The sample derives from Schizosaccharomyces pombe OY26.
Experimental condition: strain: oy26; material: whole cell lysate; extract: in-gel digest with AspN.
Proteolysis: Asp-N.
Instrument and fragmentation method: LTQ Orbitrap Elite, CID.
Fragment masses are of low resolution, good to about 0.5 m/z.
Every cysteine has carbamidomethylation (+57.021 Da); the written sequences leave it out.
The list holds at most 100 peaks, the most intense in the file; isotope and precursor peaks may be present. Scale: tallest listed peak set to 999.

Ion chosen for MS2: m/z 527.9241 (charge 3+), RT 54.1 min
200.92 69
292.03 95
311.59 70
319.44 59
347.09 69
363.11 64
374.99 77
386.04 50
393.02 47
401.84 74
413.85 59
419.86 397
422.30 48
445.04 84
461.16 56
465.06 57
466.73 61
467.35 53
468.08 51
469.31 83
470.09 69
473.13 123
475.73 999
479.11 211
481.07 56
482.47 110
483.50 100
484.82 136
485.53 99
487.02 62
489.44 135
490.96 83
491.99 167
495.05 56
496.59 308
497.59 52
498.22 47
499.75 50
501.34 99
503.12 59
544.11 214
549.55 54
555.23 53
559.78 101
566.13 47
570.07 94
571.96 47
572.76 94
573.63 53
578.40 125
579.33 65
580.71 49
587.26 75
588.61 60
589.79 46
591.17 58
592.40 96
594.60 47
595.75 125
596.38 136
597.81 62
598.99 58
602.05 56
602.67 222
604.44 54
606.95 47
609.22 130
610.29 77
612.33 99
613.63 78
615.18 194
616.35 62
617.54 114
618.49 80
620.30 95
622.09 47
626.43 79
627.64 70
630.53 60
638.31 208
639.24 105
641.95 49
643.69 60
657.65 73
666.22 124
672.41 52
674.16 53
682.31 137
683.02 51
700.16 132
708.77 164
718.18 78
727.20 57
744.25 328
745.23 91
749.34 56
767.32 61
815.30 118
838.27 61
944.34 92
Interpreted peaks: y3+ at 347.09; y5+ at 638.31; y6+ at 767.32; y7+ at 838.27; y7++ at 419.86; y12+++ at 475.73; b3+ at 445.04; b4+ at 544.11; b5+ at 615.18; b6+ at 744.25; b7+ at 815.30; b8+ at 944.34; b11++ at 682.31; y5-H2O+ at 620.30; b10-H2O++ at 609.22; b12-H2O++ at 708.77; b5+ M+1 at 616.35; y5+ M+1 at 639.24; b6+ M+1 at 745.23
Likeliest peptide: (ac)-DRMVAEAEKYKAE
Probability correct: 0.65
Competing matches: none